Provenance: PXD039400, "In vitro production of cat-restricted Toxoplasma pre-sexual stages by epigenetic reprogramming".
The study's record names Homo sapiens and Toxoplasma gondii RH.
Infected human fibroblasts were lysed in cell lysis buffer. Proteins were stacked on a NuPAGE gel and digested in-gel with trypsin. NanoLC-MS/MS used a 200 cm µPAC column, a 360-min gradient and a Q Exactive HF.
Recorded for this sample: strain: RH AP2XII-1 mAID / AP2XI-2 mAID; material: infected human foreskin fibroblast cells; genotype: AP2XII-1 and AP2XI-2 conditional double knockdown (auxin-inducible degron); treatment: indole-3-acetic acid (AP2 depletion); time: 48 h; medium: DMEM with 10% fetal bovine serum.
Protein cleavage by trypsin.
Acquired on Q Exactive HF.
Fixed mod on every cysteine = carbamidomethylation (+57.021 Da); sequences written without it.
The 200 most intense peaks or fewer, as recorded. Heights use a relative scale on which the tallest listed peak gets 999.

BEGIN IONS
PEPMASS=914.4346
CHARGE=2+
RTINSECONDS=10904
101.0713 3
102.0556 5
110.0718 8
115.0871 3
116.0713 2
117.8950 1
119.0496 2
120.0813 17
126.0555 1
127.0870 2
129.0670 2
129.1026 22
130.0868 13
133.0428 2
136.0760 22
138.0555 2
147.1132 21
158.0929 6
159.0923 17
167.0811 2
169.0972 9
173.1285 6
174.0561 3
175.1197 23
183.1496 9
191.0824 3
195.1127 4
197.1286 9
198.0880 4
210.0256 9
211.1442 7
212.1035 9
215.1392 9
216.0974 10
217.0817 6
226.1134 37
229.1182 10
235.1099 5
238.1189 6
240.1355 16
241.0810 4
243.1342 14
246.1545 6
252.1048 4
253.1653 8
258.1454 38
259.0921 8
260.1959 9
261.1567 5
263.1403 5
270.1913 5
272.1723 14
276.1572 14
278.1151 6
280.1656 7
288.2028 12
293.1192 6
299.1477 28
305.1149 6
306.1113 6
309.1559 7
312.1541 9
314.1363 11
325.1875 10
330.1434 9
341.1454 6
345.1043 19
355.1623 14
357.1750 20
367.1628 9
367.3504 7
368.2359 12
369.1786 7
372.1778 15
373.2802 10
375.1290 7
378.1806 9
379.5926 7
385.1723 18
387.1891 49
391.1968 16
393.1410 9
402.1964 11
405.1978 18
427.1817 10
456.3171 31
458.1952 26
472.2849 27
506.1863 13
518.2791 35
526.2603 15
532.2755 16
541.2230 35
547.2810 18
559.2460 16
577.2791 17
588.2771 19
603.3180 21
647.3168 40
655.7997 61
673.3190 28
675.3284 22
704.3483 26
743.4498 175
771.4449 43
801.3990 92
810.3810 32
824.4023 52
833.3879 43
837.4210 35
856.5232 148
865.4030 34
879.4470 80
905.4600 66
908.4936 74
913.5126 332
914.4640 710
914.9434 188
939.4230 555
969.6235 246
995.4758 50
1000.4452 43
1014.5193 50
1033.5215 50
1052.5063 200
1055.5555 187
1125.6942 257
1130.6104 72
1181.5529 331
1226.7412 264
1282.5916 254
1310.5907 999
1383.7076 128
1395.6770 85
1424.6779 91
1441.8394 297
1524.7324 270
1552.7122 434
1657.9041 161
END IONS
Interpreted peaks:
147.1132 y1
276.1572 y2
405.1978 y3
518.2791 y4
647.3168 y5
270.1913 b2
824.4023 b6
939.4230 b7
1052.5063 b8
1181.5529 b9
1310.5907 b10
655.7997 b10^2
1552.7122 b12
129.1026 y1-H2O
130.0868 y1-NH3
258.1454 y2-H2O
387.1891 y3-H2O
253.1653 b2-NH3
1282.5916 a10
1524.7324 a12
215.1392 int LE-CO
229.1182 int DL
241.0810 int EE-H2O
243.1342 int LE
259.0921 int EE
372.1778 int LEE
102.0556 immonium E
120.0813 immonium F
136.0760 immonium Y
First choice: IRDFYEDLEEIEEK (confidence 98%)
Precursor error: -1.5 ppm; Backbone bonds with an ion: 9 of 13; Precursor neutral mass: 1826.855 Da